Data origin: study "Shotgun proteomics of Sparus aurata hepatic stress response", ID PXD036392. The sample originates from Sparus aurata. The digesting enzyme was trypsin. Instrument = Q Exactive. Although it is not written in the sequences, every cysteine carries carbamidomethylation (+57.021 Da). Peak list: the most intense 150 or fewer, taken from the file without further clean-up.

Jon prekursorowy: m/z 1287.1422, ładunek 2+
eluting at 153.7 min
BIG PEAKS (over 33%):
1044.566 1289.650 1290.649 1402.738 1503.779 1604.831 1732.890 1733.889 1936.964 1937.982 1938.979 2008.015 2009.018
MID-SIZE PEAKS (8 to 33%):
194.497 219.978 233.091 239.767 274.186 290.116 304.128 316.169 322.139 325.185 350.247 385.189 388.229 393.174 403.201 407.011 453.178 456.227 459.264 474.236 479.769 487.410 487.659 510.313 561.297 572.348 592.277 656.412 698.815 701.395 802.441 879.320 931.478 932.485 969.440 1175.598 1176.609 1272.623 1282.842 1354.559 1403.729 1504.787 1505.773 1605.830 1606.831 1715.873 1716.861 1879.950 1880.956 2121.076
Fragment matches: 1289.65: y11, 1937.98: y17 isotope, 1936.96: y17, 1604.83: y14, 1732.89: y15, 2008.02: y18, 1503.78: y13, 2009.02: y18 isotope, 1290.65: y11 isotope, 1402.74: y12, 1733.89: y15 isotope, 1044.57: y9, 1938.98: y17 2nd isotope, 304.13: b3-H2O, 1605.83: y14 isotope, 1879.95: y16, 322.14: b3, 459.26: y4, 1504.79: y13 isotope, 802.44: y7, 1715.87: y15-NH3, 572.35: y5, 1175.60: y10, 931.48: y8, 388.23: y3, 701.40: y6, 1272.62: y11-NH3, 1880.96: y16 isotope, 290.12: int SAM, 453.18: b4, 2121.08: y19, 403.20: int SAML, 1606.83: y14 2nd isotope, 1176.61: y10 isotope, 1403.73: y12 isotope, 932.49: y8 isotope, 233.09: b2-H2O, 969.44: b9, 316.17: int AML, 274.19: y2
Top hit: YSAMLAGFQTTINMLETELANVR
Probability correct: 99%
Molecular formula: C112H181N29O36S2
Precursor mass error: +1.3 ppm
Share of listed intensity explained: 82%
Cleavages seen: 19 of 22
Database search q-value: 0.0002